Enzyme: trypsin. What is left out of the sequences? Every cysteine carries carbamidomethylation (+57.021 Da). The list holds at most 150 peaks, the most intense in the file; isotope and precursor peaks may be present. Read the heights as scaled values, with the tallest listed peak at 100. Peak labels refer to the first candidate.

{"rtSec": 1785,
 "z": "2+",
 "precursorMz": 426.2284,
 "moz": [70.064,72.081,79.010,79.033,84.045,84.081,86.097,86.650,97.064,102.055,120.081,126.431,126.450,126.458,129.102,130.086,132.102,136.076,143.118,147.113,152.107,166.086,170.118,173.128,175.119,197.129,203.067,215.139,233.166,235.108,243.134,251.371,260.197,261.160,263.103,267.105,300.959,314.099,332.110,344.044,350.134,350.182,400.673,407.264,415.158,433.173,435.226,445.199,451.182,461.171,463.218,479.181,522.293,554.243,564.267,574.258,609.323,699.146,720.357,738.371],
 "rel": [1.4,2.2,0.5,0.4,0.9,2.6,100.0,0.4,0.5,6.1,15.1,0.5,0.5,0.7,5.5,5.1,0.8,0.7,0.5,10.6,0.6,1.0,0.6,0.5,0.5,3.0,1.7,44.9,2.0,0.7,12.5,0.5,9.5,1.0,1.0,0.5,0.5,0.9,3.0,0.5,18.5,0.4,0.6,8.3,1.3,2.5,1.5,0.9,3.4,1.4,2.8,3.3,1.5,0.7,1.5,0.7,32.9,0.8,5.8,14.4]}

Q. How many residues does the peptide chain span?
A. 7 residues in total.

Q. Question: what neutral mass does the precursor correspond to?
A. With 1.00728 as the proton mass, (m/z − 1.00728) × 2 = 850.442 Da.

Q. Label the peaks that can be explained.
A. {"84.045": "immonium E-H2O", "84.081": "immonium K-NH3", "86.097": "immonium L/I", "102.055": "immonium E", "120.081": "immonium F", "129.102": "y1-H2O", "130.086": "y1-NH3", "147.113": "y1", "203.067": "int(SD)", "215.139": "a2", "233.166": "int(FI-CO)", "235.108": "int(DF-CO)", "243.134": "b2", "260.197": "y2", "261.160": "int(FI)", "263.103": "int(DF)", "314.099": "int(ESD-H2O)", "332.110": "int(ESD)", "350.134": "int(SDF)", "407.264": "y3", "463.218": "int(SDFI)", "479.181": "int(ESDF)", "522.293": "y4", "609.323": "y5", "720.357": "y6-H2O", "738.371": "y6"}

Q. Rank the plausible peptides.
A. LESDFIK
Assignment confidence: 99%

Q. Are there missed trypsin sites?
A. Zero missed sites.

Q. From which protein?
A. Cns1/TTC4 wheel domain-containing protein (SMACR_01006, A0A8S8ZPY4), residues 377 to 383.